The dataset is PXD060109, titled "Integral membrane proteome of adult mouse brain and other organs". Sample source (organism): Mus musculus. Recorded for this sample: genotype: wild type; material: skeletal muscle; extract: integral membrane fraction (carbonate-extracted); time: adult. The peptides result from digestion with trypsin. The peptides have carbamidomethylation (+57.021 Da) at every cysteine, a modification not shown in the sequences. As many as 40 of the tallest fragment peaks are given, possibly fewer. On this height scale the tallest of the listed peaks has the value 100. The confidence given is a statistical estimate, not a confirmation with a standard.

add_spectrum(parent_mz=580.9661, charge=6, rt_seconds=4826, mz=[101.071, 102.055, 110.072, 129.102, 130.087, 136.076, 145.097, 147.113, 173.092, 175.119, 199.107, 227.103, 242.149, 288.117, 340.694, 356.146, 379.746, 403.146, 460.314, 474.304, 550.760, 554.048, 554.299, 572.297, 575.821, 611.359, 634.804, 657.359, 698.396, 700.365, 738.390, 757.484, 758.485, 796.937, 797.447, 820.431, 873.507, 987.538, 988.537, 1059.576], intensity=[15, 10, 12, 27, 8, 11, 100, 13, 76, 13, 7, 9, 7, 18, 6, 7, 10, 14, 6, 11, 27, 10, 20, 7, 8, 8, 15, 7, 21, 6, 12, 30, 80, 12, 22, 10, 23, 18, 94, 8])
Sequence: KTEEKPEEEPAPEEHKPQSLQELVSHTVVR
ID confidence: very likely
Elemental formula: C150H242N42O53
Calculated monoisotopic mass: 3479.7532 Da
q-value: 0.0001
Protein: Ryanodine receptor 1 (Ryr1, E9PZQ0)
Taxon: Mus musculus
Precursor neutral mass: 3479.753 Da
Residues the ladder does not order: K1-E9, P10-A11, P12-K16, P17-L23, T27-V29
Labelled peaks:
* 550.760 = b9++
* 797.447 = y7
* 698.396 = y6
* 101.071 = Q immonium
* 634.804 = b11++
* 175.119 = y1
* 796.937 = y14++
* 110.072 = H immonium
* 738.390 = y19+++
* 474.304 = y4
* 102.055 = E immonium
* 575.821 = y10-NH3++
* 611.359 = y5
* 356.146 = internal-PEE
* 340.694 = y6-H2O++